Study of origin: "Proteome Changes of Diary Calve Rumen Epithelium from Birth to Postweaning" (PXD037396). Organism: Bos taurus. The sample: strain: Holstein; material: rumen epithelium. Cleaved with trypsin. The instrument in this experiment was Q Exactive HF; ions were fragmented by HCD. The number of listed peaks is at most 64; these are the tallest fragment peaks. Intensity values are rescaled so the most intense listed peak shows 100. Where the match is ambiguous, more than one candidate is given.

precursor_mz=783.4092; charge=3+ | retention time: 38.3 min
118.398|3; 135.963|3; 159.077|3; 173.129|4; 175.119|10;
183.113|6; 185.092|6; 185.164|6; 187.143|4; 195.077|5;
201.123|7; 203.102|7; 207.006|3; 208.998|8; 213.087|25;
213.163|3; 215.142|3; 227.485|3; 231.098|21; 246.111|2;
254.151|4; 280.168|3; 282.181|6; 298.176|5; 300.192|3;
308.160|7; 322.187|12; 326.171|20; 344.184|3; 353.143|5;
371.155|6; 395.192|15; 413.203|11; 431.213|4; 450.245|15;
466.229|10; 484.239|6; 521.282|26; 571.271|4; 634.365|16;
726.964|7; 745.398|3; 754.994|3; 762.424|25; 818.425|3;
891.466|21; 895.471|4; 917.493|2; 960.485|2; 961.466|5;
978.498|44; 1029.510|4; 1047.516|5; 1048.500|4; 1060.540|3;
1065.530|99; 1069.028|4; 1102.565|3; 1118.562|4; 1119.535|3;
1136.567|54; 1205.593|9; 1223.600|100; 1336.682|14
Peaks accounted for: none made
Possible sequences: no reliable match